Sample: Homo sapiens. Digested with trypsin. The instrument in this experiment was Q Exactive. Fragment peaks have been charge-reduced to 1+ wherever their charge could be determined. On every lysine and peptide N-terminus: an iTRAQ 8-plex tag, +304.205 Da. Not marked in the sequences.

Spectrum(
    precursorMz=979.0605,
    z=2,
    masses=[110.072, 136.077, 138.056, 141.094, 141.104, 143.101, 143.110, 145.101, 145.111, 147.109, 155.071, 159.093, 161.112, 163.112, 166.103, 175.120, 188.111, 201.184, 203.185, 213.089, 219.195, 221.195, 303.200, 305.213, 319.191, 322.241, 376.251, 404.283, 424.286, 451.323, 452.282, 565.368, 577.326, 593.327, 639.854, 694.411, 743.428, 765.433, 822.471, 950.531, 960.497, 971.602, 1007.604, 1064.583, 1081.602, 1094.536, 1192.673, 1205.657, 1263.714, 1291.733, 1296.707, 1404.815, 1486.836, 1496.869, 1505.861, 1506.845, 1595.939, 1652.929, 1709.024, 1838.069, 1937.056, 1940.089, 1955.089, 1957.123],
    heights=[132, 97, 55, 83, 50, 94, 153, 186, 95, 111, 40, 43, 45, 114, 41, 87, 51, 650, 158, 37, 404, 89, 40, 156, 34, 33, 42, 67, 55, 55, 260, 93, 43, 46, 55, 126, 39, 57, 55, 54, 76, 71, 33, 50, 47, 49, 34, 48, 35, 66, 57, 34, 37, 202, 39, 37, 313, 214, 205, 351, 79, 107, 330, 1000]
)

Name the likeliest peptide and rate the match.
FLEQQNKVLET
Match confidence: very high

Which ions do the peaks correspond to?
305.213,cleaved tag
424.286,a1
452.282,b1
565.368,b2
694.411,b3
822.471,b4
950.531,b5
1007.604,y6
1064.583,b6
1263.714,y8
1496.869,b7
1505.861,y10
1595.939,b8
1709.024,b9
1838.069,b10
1957.123,parent